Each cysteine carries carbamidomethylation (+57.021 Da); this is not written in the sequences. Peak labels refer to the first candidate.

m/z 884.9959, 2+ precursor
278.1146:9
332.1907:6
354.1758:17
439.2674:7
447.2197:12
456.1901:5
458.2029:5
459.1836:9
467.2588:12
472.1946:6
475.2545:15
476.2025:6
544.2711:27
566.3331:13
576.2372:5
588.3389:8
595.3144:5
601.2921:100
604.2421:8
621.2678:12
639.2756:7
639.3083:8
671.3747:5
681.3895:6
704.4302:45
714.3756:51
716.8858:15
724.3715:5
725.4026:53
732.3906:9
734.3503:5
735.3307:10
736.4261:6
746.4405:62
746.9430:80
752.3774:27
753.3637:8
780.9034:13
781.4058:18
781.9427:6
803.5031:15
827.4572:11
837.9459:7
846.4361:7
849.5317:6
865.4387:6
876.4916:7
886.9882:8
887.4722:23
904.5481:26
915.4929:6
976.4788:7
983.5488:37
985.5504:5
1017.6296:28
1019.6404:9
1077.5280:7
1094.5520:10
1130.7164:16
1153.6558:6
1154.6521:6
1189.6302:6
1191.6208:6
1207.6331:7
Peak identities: {"704.4302": "y6", "803.5031": "y7 +V", "904.5481": "y8 +T", "1017.6296": "y9 +I", "1130.7164": "y10 +L", "746.4405": "y13^2+ +PTY", "278.1146": "b2 +YN", "639.2756": "b5 +PTY", "865.4387": "b7 +LI", "458.2029": "b4-18", "459.1836": "b4-17", "621.2678": "b5-18", "734.3503": "b6-18", "735.3307": "b6-17", "876.4916": "p-17^2+", "475.2545": "PTYL internal", "588.3389": "PTYLI internal", "746.9430": "y13^2+ iso1"}
Interpretation: YNPTYLITVPSFLLK 90%
Chemical formula: C87H133N17O22; Precursor error: -2.2 ppm; Explained intensity: 36%; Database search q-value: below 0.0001; Neutral mass: 1767.977 Da; Residues whose order the peaks leave open: Y1-N2, P3-Y5, P10-K15

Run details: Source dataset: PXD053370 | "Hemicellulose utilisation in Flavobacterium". Taxon: Flavobacterium sp. F52. Sample details: strain: DSM2064 (UW101); material: whole cells; medium: minimal A medium with glucose. Digestion protease: trypsin. Instrument of acquisition: Orbitrap Fusion.